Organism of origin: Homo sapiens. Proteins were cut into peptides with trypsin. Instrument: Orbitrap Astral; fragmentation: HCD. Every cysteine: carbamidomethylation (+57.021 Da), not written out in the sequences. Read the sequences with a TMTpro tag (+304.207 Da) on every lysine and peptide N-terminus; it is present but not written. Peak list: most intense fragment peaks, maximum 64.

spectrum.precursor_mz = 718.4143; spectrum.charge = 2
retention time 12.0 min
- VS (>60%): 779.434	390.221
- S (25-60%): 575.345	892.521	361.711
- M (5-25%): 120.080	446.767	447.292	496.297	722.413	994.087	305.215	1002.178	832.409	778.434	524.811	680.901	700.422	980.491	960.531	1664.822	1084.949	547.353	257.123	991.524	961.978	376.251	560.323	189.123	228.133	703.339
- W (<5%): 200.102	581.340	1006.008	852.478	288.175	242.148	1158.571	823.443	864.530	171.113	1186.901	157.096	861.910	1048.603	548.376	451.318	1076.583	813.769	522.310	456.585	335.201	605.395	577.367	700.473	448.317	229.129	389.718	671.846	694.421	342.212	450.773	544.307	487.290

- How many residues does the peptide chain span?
  13 amino acid residues.

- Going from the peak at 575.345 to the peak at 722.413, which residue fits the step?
  Between the peaks lies a gap of 147.068, matching phenylalanine (F), for which the residue mass is 147.068.

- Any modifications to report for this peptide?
  No modification to report.

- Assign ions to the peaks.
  {"189.123": "y(2) +LG", "544.307": "y(7)", "376.251": "b(1) +A", "575.345": "b(3) +AQ", "722.413": "b(4) +F", "779.434": "b(5) +G", "892.521": "b(6) +L", "1048.603": "b(8) +VG", "171.113": "y(2)-H2O", "228.133": "y(3)-H2O", "547.353": "a(3)", "694.421": "a(4)", "200.102": "internal-GAA", "242.148": "internal-AGL", "257.123": "internal-GAAG", "120.080": "imm F", "305.215": "whole tag"}

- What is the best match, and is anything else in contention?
  AAQFGLVGAAGLG
Posterior probability: 99%

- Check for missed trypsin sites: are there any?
  There are none.

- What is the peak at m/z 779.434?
  The peak at m/z 779.434 belongs to b(5), i.e. the first 5 residues (AAQFG), charge 1+.

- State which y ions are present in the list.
  y2 and y7.